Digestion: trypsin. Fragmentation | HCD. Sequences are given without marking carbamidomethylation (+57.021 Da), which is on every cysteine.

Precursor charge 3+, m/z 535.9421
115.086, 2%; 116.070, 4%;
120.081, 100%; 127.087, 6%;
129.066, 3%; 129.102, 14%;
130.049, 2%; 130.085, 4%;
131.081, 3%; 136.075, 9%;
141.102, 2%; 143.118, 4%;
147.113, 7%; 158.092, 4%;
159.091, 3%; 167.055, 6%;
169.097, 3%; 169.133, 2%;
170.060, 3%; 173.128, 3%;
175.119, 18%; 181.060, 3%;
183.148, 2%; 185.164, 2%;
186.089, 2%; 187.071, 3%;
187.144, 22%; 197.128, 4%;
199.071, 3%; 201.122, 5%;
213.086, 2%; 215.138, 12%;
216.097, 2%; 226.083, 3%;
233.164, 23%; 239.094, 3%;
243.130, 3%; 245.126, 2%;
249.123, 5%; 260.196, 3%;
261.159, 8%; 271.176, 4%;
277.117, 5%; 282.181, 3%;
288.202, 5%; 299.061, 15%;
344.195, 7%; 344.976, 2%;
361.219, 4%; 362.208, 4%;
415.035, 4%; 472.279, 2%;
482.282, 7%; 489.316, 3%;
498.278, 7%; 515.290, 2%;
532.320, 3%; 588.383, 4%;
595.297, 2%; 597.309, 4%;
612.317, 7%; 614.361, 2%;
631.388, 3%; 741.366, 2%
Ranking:
- FLTLFENENGH[+15.9949]IR (tentative)
What each peak is: 175.12 y1; 288.20 y2; 498.28 y4; 612.32 y5; 741.37 y6; 261.16 b2; 362.21 b3; 158.09 y1-17; 271.18 y2-17; 595.30 y5-17; 344.20 b3-18; 233.16 a2; 187.14 int(LT-28); 197.13 int(LT-18); 215.14 int(LT); 249.12 int(FE-28); 277.12 int(FE); 120.08 immonium F